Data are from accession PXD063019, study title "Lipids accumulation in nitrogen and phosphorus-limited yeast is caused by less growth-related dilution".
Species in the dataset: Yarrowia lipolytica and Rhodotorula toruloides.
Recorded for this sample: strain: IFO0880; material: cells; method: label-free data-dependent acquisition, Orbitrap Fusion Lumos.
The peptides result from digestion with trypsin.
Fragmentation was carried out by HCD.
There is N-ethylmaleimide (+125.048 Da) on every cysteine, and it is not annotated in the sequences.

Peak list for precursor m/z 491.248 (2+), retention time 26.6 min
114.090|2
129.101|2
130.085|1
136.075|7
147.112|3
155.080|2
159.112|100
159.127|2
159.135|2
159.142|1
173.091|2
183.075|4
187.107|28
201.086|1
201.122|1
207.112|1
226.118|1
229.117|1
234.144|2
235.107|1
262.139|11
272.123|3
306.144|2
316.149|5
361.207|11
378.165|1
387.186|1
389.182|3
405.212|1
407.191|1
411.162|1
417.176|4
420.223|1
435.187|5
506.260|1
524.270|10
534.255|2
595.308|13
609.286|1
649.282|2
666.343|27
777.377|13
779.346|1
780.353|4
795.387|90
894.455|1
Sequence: SVEAAYVDK, probability 0.99
Chemical formula: C43H68N10O16
Calculated mass: 980.4815 Da
Explained intensity: 91%
Backbone bonds with an ion: 8 of 8
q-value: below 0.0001
Precursor neutral mass: 980.481 Da
Interpreted peaks: 147.112 y1 | 262.139 y2 | 361.207 y3 | 524.270 y4 | 595.308 y5 | 666.343 y6 | 795.387 y7 | 894.455 y8 | 187.107 b2 | 316.149 b3 | 387.186 b4 | 129.101 y1-H2O | 130.085 y1-NH3 | 506.260 y4-H2O | 777.377 y7-H2O | 159.112 a2 | 173.091 internal EA-CO | 183.075 internal EA-H2O | 201.086 internal EA | 201.122 internal VE-CO | 207.112 internal AY-CO | 229.117 internal VE | 235.107 internal AY | 272.123 internal EAA | 306.144 internal AAY | 378.165 internal YVD | 405.212 internal AAYV | 435.187 internal EAAY | 136.075 imm Y